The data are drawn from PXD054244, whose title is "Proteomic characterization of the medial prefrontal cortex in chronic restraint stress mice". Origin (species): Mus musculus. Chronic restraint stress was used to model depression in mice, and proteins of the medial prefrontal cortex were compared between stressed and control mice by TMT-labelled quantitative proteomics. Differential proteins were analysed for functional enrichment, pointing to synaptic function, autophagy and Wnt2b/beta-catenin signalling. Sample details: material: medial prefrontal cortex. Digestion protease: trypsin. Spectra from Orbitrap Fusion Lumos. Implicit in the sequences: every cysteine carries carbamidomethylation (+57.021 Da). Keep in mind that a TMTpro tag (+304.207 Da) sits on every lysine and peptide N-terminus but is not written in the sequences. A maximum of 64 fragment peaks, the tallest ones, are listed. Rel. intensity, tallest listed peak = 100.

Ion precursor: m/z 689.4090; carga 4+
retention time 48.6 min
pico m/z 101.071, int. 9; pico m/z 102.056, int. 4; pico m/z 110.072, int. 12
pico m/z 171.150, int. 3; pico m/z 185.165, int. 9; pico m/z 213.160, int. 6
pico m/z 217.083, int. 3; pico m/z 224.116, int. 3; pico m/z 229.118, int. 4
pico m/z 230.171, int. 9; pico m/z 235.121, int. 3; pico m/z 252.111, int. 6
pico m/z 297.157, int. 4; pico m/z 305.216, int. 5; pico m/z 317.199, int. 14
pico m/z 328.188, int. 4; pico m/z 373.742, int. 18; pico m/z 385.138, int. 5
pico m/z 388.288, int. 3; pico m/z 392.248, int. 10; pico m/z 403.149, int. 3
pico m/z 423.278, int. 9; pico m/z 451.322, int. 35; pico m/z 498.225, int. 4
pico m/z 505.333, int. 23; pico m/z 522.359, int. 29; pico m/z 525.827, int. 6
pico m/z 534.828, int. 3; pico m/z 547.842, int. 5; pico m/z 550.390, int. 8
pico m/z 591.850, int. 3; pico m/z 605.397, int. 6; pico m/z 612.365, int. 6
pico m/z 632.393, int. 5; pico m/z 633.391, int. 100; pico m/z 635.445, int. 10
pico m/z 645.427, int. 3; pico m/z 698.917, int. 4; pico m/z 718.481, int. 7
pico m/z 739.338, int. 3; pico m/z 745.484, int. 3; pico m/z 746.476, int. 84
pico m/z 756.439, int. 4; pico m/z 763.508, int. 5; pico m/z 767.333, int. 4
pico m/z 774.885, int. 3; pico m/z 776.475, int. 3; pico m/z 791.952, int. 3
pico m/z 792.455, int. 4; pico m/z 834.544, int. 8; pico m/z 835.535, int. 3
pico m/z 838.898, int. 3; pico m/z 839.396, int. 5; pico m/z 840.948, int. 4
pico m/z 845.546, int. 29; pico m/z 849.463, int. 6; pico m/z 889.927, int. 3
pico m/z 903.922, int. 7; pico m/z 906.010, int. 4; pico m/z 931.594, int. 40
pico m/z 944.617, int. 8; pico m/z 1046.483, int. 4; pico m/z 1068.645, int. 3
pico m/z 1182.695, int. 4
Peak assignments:
451.322,y1
522.359,y2
635.445,y3
763.508,y4
834.544,y5
931.594,y6
1068.645,y7
534.828,y7^2
1182.695,y8
591.850,y8^2
698.917,y10^2
756.439,y11^2
791.952,y12^2
849.463,y13^2
906.010,y14^2
392.248,b1
505.333,b2
633.391,b3
746.476,b4
845.546,b5
944.617,b6
373.742,y4-17^2
840.948,y13-17^2
605.397,a3
718.481,a4
185.165,internal LV-28
213.160,internal LV
217.083,internal DT
224.116,internal NH-28
229.118,internal LD
235.121,internal HP
252.111,internal NH
297.157,internal PAQ
328.188,internal VLD
403.149,internal DADT
101.071,Q immonium
110.072,H immonium
305.216,tag ion
792.455,y12^2 isotope
Putative IDs:
1. SLQLVVLDADTINHPAQLAK - very strong, 99%
Formula: C111[13C]14H210N28[15N]4O36 | Precursor error: +4.8 ppm | Bond coverage: 18 of 19 | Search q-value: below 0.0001 | Source protein: Voltage-dependent L-type calcium channel subunit beta-3 (Cacnb3, P54285) | Neutral mass: 2753.607 Da | Residues whose order the peaks leave open: T11-I12